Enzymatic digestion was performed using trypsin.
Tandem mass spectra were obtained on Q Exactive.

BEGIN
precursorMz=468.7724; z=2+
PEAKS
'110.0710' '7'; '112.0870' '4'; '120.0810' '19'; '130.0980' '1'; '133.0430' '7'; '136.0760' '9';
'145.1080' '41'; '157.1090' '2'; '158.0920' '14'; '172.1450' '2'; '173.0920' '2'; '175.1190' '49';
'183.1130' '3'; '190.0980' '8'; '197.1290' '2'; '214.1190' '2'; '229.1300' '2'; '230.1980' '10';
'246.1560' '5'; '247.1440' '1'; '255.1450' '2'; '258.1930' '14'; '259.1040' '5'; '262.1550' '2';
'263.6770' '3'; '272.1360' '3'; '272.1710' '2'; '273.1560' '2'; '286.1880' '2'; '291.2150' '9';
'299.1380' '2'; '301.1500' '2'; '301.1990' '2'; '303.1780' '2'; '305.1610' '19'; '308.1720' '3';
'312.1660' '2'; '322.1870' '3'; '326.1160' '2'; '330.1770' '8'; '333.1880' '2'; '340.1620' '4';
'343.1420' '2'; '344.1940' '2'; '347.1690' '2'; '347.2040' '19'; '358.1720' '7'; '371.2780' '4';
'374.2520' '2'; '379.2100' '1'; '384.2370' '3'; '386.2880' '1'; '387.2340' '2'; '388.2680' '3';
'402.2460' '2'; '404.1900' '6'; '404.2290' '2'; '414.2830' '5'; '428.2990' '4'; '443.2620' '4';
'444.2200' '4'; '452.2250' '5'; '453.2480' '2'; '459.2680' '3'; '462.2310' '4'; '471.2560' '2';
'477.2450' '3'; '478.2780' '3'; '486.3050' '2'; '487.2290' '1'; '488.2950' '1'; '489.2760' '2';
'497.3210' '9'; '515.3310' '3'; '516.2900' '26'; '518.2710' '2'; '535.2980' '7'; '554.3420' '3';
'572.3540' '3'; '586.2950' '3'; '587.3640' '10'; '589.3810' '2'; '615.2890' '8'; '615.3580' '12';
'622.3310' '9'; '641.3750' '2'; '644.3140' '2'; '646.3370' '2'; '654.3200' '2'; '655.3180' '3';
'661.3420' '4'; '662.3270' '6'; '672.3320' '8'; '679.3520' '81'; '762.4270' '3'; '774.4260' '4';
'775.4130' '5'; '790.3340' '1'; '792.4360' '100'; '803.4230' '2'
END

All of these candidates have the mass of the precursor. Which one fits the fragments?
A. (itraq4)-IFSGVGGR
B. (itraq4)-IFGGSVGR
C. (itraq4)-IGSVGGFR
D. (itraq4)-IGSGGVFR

The answer is D.

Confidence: 0.99
Labelled peaks: 175.12 [y1], 322.19 [y2], 478.28 [y4], 535.30 [y5], 622.33 [y6], 679.35 [y7], 258.19 [b1], 402.25 [b3], 459.27 [b4], 516.29 [b5], 615.36 [b6], 762.43 [b7], 157.11 [y1-H2O], 158.09 [y1-NH3], 305.16 [y2-NH3], 404.23 [y3-NH3], 518.27 [y5-NH3], 661.34 [y7-H2O], 662.33 [y7-NH3], 384.24 [b3-H2O], 230.20 [a1], 374.25 [a3], 488.30 [a5], 587.36 [a6], 214.12 [int. GGV], 247.14 [int. VF], 259.10 [int. GSGG], 301.15 [int. SGGV], 112.09 [imm R-NH3], 120.08 [imm F], 145.11 [intact tag]